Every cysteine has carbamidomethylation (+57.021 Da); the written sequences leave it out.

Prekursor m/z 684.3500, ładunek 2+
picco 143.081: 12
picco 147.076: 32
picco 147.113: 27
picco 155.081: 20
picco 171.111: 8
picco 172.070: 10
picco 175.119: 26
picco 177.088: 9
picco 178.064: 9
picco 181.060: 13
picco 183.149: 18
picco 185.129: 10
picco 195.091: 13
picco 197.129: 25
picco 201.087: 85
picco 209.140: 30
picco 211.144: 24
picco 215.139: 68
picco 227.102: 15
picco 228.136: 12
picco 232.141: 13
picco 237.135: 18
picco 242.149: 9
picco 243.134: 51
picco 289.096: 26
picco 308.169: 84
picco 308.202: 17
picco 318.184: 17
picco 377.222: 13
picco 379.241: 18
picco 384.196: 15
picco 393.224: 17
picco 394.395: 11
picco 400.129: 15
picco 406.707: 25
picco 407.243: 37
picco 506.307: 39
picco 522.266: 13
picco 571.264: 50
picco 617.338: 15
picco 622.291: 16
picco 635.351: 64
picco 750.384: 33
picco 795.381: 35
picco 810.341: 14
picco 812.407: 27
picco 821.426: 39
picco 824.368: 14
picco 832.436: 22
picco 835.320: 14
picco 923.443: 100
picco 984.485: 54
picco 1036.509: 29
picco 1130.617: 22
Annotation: b(2) +IG 171.111; b(3) +H 308.169; b(4) +V 407.243; b(5) +V 506.307; b(6) +E 635.351; b(6)++ 318.184; b(7) +C 795.381; b(8) +Q 923.443; b(9) +I 1036.509; y(2)-H2O 201.087; b(6)-H2O 617.338; int. GHVV 393.224
Match: IGHVVECQILEA
ID confidence: secure
Modifications: only the fixed ones; Formula: C59H98N16O19S; Calculated mass: 1366.6915 Da; Error: -4.4 ppm; Intensity explained: 37%; Cleavages seen: 8 of 11; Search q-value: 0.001; Order not fixed by the main ion series: I1-G2, L10-A12

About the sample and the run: The material is from Madurella mycetomatis. Digest: trypsin. Acquisition details: instrument Q Exactive, fragmentation HCD.